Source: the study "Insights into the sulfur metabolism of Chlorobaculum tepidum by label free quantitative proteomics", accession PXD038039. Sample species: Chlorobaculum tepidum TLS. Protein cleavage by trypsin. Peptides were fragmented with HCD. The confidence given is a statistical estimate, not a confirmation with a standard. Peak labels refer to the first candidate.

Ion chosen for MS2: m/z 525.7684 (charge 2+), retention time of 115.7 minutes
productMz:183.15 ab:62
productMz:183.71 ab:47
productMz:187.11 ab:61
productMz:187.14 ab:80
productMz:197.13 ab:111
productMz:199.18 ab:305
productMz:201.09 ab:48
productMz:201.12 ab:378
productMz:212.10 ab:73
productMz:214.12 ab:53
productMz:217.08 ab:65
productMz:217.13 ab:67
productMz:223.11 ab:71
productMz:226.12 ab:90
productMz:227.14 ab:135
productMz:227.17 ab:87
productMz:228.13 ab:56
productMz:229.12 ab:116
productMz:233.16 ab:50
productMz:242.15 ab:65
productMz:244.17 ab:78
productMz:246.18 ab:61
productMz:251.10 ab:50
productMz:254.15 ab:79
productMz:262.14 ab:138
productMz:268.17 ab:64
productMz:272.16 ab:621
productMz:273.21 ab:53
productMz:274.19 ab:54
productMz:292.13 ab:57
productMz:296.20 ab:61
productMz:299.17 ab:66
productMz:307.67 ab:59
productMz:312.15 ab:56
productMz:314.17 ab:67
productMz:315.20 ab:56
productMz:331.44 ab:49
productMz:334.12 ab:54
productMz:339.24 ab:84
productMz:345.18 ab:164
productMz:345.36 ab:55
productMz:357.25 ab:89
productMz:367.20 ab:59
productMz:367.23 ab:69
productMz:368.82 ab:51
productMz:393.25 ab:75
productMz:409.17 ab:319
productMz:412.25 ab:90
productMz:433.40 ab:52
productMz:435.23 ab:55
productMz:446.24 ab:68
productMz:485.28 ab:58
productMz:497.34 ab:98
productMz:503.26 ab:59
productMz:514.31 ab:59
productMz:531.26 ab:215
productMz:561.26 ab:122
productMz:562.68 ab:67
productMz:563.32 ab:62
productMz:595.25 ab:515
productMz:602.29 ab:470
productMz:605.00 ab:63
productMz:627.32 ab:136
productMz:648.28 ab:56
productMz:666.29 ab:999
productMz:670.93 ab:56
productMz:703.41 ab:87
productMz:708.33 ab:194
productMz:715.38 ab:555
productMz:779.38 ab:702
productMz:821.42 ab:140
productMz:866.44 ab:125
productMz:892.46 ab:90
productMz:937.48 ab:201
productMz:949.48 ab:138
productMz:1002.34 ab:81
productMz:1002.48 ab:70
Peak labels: y2 262.14; y3 409.17; y4 595.25; y5 666.29; y6 779.38; y7 892.46; y8 949.48; b3 272.16; y3-64 345.18; y4-64 531.26; y5-64 602.29; y5-18 648.28; y6-64 715.38; b3-18 254.15; b4-18 367.23; a3 244.17
Proposed peptides:
#1 TGLLAWM[Oxidation]DK (0.99)
Monoisotopic mass: 1049.5216 Da
Intensity explained: 50%
Bonds covered: 7 of 8
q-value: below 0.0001